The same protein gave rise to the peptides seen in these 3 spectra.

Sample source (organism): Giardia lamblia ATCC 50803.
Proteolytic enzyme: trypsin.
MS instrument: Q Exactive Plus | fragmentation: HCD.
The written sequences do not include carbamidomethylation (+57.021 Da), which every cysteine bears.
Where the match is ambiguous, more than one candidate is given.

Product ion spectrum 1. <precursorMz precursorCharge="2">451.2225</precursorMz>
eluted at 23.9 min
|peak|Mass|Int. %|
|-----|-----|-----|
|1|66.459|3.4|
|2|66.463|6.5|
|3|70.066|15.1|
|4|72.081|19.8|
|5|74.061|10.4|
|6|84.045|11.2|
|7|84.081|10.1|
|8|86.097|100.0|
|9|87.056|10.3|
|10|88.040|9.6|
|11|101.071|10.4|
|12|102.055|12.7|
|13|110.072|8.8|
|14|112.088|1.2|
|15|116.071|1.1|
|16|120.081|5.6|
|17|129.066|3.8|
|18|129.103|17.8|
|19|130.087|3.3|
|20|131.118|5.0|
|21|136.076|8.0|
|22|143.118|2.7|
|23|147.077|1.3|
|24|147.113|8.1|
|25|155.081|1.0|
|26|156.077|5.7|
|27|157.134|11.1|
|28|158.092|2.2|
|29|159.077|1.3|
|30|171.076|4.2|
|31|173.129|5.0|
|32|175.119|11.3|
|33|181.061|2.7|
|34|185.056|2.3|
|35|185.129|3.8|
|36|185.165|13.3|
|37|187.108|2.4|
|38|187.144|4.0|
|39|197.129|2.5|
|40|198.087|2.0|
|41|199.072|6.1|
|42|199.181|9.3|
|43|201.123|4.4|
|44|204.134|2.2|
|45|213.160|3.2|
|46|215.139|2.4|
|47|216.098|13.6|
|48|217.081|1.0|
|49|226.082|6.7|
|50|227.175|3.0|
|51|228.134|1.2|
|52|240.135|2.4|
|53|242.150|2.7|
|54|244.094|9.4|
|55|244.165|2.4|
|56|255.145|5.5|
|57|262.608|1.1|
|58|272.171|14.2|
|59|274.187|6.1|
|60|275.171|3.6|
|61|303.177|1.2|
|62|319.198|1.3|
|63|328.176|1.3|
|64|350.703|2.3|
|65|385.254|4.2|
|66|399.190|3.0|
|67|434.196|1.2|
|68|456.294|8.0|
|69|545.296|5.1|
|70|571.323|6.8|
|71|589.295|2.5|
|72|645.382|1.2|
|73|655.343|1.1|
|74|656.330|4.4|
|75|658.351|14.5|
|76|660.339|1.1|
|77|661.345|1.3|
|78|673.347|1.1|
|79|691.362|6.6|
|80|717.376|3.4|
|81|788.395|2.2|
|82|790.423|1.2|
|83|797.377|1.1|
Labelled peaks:
y1	175.119
y2	272.171
y3	385.254
y4	456.294
y5	571.323
y6	658.351
b2	244.094
y1-17	158.092
y2-17	255.145
b2-18	226.082
a1	87.056
a2	216.098
internal AI-28	157.134
internal AI	185.129
internal ES-18	199.072
internal ES	217.081
immonium P	70.066
immonium E-18	84.045
immonium L/I	86.097
immonium D	88.040
immonium E	102.055
immonium R-17	112.088
Top candidate: NESDAIPR, confident, 99%

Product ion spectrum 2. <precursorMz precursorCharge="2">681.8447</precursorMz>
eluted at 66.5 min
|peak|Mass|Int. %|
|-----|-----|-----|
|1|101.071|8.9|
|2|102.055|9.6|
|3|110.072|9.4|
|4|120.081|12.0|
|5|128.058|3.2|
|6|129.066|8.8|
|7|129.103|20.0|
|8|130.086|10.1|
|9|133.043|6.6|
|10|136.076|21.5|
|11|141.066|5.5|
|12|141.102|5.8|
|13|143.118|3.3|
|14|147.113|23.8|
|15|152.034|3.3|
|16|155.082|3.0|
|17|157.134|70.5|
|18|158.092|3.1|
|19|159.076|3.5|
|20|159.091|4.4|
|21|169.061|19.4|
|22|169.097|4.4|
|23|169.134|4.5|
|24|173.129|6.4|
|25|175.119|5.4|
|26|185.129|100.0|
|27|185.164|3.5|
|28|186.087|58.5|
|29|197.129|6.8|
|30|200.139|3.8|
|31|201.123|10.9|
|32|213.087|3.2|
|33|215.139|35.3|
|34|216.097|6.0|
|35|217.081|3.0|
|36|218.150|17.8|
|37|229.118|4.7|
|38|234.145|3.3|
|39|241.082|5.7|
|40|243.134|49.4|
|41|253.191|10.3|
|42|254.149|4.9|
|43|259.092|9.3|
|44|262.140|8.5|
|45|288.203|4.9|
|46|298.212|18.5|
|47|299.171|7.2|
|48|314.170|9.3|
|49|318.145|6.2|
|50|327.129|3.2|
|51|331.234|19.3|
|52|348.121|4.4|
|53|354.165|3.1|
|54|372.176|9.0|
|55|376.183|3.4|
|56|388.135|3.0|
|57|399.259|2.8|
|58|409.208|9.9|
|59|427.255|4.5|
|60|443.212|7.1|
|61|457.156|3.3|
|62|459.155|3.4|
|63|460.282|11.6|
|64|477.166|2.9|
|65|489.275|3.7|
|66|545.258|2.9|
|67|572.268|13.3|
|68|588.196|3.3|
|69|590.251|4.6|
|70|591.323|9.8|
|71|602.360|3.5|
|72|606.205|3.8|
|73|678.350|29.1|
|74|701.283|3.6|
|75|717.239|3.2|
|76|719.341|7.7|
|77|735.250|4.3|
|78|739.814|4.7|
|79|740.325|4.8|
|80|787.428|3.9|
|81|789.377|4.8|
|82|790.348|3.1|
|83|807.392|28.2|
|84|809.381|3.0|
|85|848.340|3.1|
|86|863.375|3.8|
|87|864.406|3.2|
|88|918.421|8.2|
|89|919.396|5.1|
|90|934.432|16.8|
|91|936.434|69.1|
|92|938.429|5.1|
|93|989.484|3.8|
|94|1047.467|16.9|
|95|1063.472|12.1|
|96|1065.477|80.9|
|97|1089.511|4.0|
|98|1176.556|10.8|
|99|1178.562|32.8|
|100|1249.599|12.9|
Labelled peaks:
y1	147.113
y2	218.150
y3	331.234
y5	591.323
y6	678.350
y7	807.392
y8	936.434
y9	1065.477
y10	1178.562
y11	1249.599
b2	185.129
b3	298.212
b4	427.255
y1-18	129.103
y1-17	130.086
y2-18	200.139
y2-17	201.123
y7-18	789.377
y8-18	918.421
y9-18	1047.467
a2	157.134
a4	399.259
internal IE-28	215.139
internal ES	217.081
internal EE-18	241.082
internal IE	243.134
internal EE	259.092
internal AIE	314.170
internal ESM	348.121
internal IEE-18	354.165
internal IEE	372.176
internal EEE	388.135
internal AIEE	443.212
internal EESM	477.166
immonium E	102.055
Top candidate: LAIEEESMELAK, confident, 99%
Probably mixed in: GQLESQFYFDK (2+), giving b2 186.087, y2 262.140, b3 299.171, y3 409.208, y4 572.268, y5 719.341, y7 934.432, y8 1063.472, y9 1176.556

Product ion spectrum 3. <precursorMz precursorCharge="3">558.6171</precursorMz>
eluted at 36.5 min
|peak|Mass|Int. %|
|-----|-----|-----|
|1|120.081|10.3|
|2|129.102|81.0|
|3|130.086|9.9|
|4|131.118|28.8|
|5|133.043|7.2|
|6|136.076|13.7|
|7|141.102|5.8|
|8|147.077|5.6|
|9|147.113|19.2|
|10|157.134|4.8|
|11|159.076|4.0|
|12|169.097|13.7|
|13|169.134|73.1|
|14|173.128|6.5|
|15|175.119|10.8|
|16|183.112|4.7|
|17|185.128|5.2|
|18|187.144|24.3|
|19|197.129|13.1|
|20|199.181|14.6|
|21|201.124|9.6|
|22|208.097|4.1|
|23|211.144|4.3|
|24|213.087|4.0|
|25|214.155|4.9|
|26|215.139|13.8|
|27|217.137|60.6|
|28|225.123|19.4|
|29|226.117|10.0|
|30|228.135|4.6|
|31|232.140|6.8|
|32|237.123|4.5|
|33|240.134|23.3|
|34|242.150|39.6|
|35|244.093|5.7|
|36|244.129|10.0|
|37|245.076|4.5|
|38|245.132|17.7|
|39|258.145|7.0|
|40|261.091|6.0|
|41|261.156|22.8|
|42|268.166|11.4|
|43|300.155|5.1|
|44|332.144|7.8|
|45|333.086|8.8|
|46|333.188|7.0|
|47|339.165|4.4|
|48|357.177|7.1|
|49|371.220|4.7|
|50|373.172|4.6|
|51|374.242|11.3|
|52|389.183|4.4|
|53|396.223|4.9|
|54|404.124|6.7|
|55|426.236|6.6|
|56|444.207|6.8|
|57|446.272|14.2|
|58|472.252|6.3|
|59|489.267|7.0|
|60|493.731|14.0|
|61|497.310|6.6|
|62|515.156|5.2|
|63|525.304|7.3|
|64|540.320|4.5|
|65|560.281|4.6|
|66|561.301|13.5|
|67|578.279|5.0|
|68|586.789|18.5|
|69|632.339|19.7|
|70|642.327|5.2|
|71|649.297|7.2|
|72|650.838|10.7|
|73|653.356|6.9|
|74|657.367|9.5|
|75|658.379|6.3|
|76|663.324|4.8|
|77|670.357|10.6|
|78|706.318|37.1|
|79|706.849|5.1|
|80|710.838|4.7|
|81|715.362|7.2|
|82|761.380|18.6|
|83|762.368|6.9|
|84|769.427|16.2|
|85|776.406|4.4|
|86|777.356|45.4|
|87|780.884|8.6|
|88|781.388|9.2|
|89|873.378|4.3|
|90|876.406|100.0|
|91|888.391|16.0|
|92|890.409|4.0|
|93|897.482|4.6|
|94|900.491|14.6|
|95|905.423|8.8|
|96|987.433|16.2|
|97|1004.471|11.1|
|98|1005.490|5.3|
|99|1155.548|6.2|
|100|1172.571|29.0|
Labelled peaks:
y1	147.113
y2	261.156
y3	374.242
y4	489.267
y5	649.297
y6	706.318
y7	777.356
y7^2	389.183
y8	905.423
y11	1172.571
y11^2	586.789
y12^2	650.838
y13^2	715.362
y14^2	780.884
b2	245.132
b6	670.357
b7	769.427
b8	897.482
y1-18	129.102
y1-17	130.086
y2-17	244.129
y8-17	888.391
y8-18^2	444.207
y11-17	1155.548
y11-17^2	578.279
y12-17^2	642.327
y13-17^2	706.849
a2	217.137
internal PAV	268.166
internal GCD	333.086
internal PAVQ	396.223
internal AGCD	404.124
internal EKPA	426.236
immonium C(cam)	133.043
y14^2 isotope	781.388
Top candidate: LMEKPAVQAGCDINK, confident, 99%

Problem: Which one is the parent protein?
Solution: Clathrin heavy chain (GL50803_00102108, A8B515, Giardia intestinalis).